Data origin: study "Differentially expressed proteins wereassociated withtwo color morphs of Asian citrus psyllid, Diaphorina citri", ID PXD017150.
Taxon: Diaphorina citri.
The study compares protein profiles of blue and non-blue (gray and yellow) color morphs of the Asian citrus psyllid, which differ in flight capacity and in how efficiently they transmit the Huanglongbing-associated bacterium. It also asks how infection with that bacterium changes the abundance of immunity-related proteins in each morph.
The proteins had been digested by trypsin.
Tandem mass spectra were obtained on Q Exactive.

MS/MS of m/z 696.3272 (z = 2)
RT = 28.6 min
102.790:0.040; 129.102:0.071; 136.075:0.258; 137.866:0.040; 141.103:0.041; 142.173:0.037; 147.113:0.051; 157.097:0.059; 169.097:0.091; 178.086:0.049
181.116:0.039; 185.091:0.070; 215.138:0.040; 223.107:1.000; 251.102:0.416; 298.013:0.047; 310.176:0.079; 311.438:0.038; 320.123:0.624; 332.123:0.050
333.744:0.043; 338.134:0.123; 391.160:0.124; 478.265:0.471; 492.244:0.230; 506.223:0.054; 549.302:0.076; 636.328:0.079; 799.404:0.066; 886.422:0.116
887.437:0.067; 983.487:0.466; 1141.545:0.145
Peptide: SYSAPSYSAPAYK, probability 0.99
Molecular formula: C64H90N14O21
Precursor mass error: -0.5 ppm
Matched intensity: 91%
Bonds covered: 10 of 12
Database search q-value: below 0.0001
Neutral mass: 1390.640 Da
Residues the ladder does not order: S1-Y2, P10-A11
Annotated peaks: {"y1": 147.113, "y2": 310.176, "y4": 478.265, "y5": 549.302, "y6": 636.328, "y7": 799.404, "y8": 886.422, "y9": 983.487, "y9++": 492.244, "y11": 1141.545, "b2": 251.102, "b3": 338.134, "b5": 506.223, "y1-H2O": 129.102, "b3-H2O": 320.123, "b4-H2O": 391.160, "a2": 223.107, "AP-CO internal": 141.103, "PS-CO internal": 157.097, "AP internal": 169.097, "PS internal": 185.091, "immonium Y": 136.075}